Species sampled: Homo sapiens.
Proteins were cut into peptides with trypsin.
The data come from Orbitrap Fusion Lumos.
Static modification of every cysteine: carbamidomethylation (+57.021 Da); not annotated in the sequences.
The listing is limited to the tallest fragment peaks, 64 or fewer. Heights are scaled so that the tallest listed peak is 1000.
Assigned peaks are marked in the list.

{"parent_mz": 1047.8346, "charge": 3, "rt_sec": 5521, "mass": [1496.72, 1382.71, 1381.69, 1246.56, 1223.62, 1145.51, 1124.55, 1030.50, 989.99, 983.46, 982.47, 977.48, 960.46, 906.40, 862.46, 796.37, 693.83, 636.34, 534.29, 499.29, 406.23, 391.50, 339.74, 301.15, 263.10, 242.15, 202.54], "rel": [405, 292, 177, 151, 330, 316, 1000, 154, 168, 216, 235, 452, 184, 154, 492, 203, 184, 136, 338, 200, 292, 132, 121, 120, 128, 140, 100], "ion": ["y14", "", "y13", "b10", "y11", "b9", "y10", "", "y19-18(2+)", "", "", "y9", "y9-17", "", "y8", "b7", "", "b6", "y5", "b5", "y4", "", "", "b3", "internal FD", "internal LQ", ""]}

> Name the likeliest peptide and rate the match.
KGDVVHCWYTGTLQDGTVFDTNIQTSAK [high, 99%]

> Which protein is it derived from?
Peptidyl-prolyl cis-trans isomerase FKBP3 (FKBP3, Q00688), residues 127 to 154.